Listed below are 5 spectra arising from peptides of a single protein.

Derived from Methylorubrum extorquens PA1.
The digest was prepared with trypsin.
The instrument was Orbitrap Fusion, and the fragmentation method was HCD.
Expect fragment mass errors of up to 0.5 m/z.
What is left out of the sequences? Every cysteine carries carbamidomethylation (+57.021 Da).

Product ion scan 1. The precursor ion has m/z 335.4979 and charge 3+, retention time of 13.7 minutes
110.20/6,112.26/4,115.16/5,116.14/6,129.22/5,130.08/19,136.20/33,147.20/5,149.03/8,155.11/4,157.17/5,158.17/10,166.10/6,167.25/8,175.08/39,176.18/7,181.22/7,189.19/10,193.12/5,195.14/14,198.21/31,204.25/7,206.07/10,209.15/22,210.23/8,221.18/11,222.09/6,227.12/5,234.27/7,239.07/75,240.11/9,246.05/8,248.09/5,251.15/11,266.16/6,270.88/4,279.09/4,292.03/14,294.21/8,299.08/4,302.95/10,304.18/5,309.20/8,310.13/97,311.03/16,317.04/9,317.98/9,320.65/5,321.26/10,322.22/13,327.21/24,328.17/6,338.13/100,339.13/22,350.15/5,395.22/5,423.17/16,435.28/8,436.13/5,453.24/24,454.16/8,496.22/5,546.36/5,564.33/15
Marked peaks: Y immonium = 136.20 | y(1) = 175.08 | b(2) = 239.07 | b(3)-H2O or y(4)²⁺ = 292.03 | b(3) = 310.13 | y(2) = 338.13 | b(4) = 423.17 | y(3) = 453.24 | y(3) isotope = 454.16
Suggested sequence: THAIEDYR [99%]

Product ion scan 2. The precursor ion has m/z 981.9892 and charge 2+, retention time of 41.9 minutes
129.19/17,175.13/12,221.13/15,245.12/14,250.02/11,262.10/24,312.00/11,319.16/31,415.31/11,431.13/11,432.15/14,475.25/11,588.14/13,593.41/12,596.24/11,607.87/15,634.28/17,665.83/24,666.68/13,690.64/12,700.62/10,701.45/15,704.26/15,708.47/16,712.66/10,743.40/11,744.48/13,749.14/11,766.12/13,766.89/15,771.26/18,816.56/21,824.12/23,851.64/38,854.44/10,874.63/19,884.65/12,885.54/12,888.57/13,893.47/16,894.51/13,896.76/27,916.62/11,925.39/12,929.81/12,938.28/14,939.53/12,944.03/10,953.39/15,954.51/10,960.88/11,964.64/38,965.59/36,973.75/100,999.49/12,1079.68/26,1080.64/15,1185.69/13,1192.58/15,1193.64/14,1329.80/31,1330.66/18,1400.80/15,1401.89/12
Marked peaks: y(1) = 175.13 | b(2)-NH3 = 245.12 | b(2) = 262.10 | b(3) = 319.16 | b(4)-NH3 = 415.31 | b(4) = 432.15 | b(6) = 634.28 | y(6) = 708.47 | a(7) = 743.40 | b(7) = 771.26 | y(16)²⁺ = 851.64 | b(8) = 884.65 | y(8) = 893.47 | y(9) = 964.64 | b(9) = 999.49 | y(10) = 1079.68 | y(10) isotope = 1080.64 | y(11) = 1192.58 | y(11) isotope = 1193.64 | y(12) = 1329.80 | y(12) isotope = 1330.66 | y(13) = 1400.80 | y(13) isotope = 1401.89
Suggested sequence: NFGIMAHIDAGKTTTTER [99%]

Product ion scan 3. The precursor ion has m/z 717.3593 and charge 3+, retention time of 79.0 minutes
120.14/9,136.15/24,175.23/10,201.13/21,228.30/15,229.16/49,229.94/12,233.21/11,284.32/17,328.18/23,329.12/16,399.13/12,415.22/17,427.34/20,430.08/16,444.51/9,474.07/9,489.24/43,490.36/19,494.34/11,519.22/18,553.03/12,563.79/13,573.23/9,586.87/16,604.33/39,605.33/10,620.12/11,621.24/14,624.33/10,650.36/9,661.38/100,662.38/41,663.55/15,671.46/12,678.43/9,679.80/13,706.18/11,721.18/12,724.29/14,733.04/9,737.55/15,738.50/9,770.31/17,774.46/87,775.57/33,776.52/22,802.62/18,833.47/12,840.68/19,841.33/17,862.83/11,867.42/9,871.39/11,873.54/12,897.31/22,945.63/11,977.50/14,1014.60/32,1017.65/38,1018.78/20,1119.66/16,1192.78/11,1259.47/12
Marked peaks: Y immonium = 136.15 | y(1) = 175.23 | a(2) = 201.13 | b(2) = 229.16 | b(3) = 328.18 | b(4) = 427.34 | y(4) = 489.24 | y(4) isotope = 490.36 | b(11)-H2O²⁺ = 586.87 | y(5) = 604.33 | y(5) isotope = 605.33 | y(6) = 661.38 | y(6) isotope = 662.38 | y(13)²⁺ = 706.18 | y(14)²⁺ = 770.31 | y(7) = 774.46 | y(7) isotope = 775.57 | y(8) = 873.54 | b(9)-H2O = 1014.60 | y(10) = 1017.65 | y(10) isotope = 1018.78
Suggested sequence: VEVVSPEEYTGSVIGDLNSR [99%]

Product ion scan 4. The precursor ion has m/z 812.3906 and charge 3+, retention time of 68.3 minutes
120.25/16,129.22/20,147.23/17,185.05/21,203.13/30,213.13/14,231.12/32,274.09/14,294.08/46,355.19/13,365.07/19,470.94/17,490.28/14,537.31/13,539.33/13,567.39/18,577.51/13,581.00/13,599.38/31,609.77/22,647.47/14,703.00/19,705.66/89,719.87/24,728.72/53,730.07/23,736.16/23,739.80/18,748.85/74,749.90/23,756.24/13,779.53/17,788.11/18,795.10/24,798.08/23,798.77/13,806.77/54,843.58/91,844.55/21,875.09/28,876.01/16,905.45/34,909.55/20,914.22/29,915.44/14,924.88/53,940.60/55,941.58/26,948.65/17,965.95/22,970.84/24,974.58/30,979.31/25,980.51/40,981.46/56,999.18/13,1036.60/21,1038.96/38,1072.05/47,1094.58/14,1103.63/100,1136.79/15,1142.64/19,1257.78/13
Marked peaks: F immonium = 120.25 | y(1)-H2O = 129.22 | y(1) = 147.23 | a(2) = 203.13 | b(2)-H2O = 213.13 | b(2) = 231.12 | y(2) = 294.08 | y(3) = 365.07 | y(8)²⁺ = 470.94 | b(9)²⁺ = 539.33 | b(10)-H2O²⁺ or b(15)³⁺ = 581.00 | b(11)²⁺ = 647.47 | y(13)²⁺ = 728.72 | b(14)-H2O²⁺ or y(14)-H2O²⁺ = 788.11 | prec-H2O³⁺ = 806.77 | y(7) = 843.58 | y(7) isotope = 844.55 | y(15)²⁺ = 875.09 | b(16)²⁺ = 914.22 | y(16)²⁺ = 924.88 | y(8) = 940.60 | y(8) isotope = 941.58 | b(8) = 980.51 | y(18)²⁺ = 1038.96 | y(10) = 1142.64 | y(11) = 1257.78
Suggested sequence: TEEEVVRHPTDSDPFSMLAFK [99%]

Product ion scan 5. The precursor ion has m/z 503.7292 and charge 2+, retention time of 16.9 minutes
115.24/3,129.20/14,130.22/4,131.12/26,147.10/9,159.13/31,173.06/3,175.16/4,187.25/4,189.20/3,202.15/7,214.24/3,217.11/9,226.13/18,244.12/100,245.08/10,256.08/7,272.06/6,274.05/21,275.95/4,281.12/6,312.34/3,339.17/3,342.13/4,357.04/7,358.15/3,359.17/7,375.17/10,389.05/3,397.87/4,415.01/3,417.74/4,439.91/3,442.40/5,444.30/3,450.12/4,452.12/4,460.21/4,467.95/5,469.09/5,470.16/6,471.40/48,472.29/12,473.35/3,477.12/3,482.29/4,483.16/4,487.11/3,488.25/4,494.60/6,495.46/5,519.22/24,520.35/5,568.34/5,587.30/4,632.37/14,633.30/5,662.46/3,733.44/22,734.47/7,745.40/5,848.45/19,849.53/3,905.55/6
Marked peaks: y(1)-H2O = 129.20 | a(2) = 131.12 | y(1) = 147.10 | b(2) = 159.13 | y(2)-H2O = 226.13 | y(2) = 244.12 | b(3)-H2O = 256.08 | b(3) = 274.05 | y(3) = 359.17 | b(4) = 375.17 | a(5) = 460.21 | b(5)-H2O = 470.16 | b(5) = 488.25 | y(4) = 519.22 | y(4) isotope = 520.35 | y(5) = 632.37 | y(5) isotope = 633.30 | y(6) = 733.44 | y(6) isotope = 734.47 | b(7)-H2O = 745.40 | y(7) = 848.45 | y(7) isotope = 849.53
Suggested sequence: TGDTLCDPK [99%]

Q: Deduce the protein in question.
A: Elongation factor G (fusA, A9W4P8).

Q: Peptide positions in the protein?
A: THAIEDYR (4-11), NFGIMAHIDAGKTTTTER (12-29), TEEEVVRHPTDSDPFSMLAFK (295-315), TGDTLCDPK (385-393), VEVVSPEEYTGSVIGDLNSR (607-626).

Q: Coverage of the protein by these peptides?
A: The coverage comes to 76 of 691 residues, or 11%.